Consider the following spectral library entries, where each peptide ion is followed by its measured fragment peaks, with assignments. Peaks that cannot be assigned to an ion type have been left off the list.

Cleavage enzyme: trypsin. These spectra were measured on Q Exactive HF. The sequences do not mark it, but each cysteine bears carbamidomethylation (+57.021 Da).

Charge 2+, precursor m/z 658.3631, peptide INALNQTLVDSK
[
157.133  28 internal AL-CO
158.092  8 internal NA-CO
185.128  26 internal AL
186.087  11 internal NA
200.138  10 a2
211.107  21 b2-NH3
215.138  7 internal TL
228.134  100 b2
234.145  49 y2
243.108  7 internal NQ
281.160  6 b3-H2O
282.145  6 b3-NH3
299.171  98 b3
349.171  50 y3
448.238  28 y4
561.323  22 y5
773.403  9 y7-NH3
790.428  19 y7
904.470  87 y8
1017.554  25 y9
1018.553  26 y9 M+1
1088.588  31 y10
]
ID confidence: very strong, 99%

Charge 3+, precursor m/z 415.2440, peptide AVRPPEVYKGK
[
186.124  27 y2-H2O
204.134  88 y2
212.637  29 b4 2+
292.166  29 internal YK
332.228  41 y3
495.293  52 y4
650.361  100 b6
]
ID confidence: very strong, 99%

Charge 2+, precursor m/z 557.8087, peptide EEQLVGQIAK
[
185.128  3 internal IA
186.087  24 internal GQ
213.158  4 internal LV
214.155  6 internal QL-CO
218.150  24 y2
231.097  30 a2
240.097  4 internal EQ-H2O
241.081  39 b2-H2O
242.149  5 internal QL
258.109  14 internal EQ
259.091  4 b2
285.155  16 internal VGQ
299.171  7 internal GQI
331.234  23 y3
369.139  100 b3-H2O
387.152  17 b3
398.241  12 internal QLVG
482.222  14 b4-H2O
516.313  83 y5
615.384  57 y6
728.464  28 y7
839.499  14 y8-NH3
]
ID confidence: very strong, 99%

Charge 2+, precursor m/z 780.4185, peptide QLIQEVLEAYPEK
[
214.155  42 a2
224.140  20 b2-H2O
225.122  6 b2-NH3
227.102  8 internal PE
242.149  47 b2
258.108  10 internal QE
258.144  8 y2-H2O
338.206  7 b3-NH3
355.234  8 b3
371.188  8 internal IQE
373.207  100 y3
536.269  23 y4
607.308  7 y5
736.348  7 y6
849.431  22 y7
948.507  10 y8
1007.533  8 b9-NH3
1077.549  8 y9
1205.617  20 y10
1318.675  21 y11
]
ID confidence: very strong, 99%

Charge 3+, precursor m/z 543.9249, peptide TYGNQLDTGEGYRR
[
172.071  2 internal GN
175.118  13 y1
237.122  100 a2
265.117  9 b2
276.155  2 y4 2+
300.129  6 internal GNQ
304.128  2 b3-H2O
369.189  2 y6 2+
410.704  2 y7-H2O 2+
419.710  46 y7 2+
477.224  8 y8 2+
533.764  10 y9 2+
551.302  4 y4
589.282  6 y10-NH3 2+
597.798  5 y10 2+
598.296  6 y10 2+ M+1
654.817  8 y11 2+
674.316  2 y12-H2O 2+
674.814  6 y12-NH3 2+
683.326  72 y12 2+
720.343  4 y6-NH3
764.857  6 y13 2+
765.359  6 y13 2+ M+1
821.394  3 y7-NH3
838.418  7 y7
936.418  6 y8-NH3
953.436  2 y8
]
ID confidence: very strong, 99%